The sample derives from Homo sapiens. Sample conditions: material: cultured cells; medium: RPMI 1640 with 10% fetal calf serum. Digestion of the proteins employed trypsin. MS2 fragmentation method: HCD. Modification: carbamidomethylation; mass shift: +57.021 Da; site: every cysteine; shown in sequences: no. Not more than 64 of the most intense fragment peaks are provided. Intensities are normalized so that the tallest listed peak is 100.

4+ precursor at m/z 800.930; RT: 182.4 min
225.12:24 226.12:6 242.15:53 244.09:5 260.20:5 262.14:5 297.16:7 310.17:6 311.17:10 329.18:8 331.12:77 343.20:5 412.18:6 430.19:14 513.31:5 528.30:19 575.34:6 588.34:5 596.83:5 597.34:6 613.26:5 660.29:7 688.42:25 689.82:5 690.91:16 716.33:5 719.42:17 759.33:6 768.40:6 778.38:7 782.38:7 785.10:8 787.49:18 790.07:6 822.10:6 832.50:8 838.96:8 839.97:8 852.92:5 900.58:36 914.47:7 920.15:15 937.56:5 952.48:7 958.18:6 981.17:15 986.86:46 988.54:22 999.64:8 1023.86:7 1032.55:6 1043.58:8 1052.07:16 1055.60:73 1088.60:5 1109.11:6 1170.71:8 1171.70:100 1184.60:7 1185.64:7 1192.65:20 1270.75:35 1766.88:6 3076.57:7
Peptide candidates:
#1 LQSLFEEHLQGQLQTLAAHPIANFPLQR as its M+1 isotope (prob. 0.65)
#2 LQSLFEEHLQGQ(deam)LQTLAAHPIANFPLQR (prob. 0.20)
#3 something unlisted (prob. 0.15)
From protein: Nucleolar protein 9 (NOP9, Q86U38) | Position in protein: 344-371 | Protein's organism: Homo sapiens
Assignments under the best match: 225.12 = b2-NH3; 242.15 = b2; 311.17 = b3-H2O; 329.18 = b3; 343.20 = int(LQT); 513.31 = y4; 528.30 = y9^2; 596.83 = y10^2; 597.34 = y16^3; 785.10 = y21^3; 838.96 = y15^2; 920.15 = y24^3; 986.86 = y26^3; 1043.58 = y19-NH3^2; 1052.07 = y19^2; 1055.60 = y9; 1192.65 = y10